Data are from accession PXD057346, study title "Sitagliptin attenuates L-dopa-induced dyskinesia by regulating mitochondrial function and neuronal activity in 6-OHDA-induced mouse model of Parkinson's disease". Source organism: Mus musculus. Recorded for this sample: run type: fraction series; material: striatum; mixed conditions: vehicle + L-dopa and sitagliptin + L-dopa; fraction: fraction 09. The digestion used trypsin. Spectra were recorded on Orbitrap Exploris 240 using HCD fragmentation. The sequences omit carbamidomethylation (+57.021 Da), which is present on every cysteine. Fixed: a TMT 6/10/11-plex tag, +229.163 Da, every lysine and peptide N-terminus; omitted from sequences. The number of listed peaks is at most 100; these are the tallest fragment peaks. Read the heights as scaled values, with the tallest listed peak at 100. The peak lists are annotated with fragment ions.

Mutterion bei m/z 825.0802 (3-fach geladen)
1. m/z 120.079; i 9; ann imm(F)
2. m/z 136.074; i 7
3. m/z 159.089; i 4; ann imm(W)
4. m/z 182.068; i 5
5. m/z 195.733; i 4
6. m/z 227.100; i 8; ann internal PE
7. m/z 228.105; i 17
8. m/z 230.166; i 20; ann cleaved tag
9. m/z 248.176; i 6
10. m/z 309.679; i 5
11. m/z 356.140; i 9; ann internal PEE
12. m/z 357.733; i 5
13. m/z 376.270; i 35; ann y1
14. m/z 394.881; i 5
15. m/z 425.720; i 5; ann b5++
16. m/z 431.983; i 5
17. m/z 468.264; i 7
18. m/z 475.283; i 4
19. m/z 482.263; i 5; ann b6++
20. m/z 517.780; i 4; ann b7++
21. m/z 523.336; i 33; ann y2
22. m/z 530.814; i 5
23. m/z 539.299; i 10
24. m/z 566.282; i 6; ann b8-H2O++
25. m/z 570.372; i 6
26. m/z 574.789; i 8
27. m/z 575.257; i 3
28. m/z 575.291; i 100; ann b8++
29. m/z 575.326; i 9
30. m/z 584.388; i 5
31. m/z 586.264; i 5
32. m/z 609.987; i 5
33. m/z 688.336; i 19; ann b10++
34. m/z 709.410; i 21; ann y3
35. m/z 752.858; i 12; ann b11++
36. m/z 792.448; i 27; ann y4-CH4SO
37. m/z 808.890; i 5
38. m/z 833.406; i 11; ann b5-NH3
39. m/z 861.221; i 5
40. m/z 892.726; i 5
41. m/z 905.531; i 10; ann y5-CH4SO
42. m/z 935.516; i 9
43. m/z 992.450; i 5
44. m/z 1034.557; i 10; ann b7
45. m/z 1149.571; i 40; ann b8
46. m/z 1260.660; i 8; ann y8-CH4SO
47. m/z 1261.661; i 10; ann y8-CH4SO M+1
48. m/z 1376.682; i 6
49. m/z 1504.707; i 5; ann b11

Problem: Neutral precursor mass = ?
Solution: It comes to 2472.219 Da, via (m/z − 1.00728) × 3.

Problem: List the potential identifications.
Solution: MREFGIADPEEIM(ox)WFK, probability 0.99

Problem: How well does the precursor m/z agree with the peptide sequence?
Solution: The calculated m/z is 825.0935, so the error is -16.1 ppm.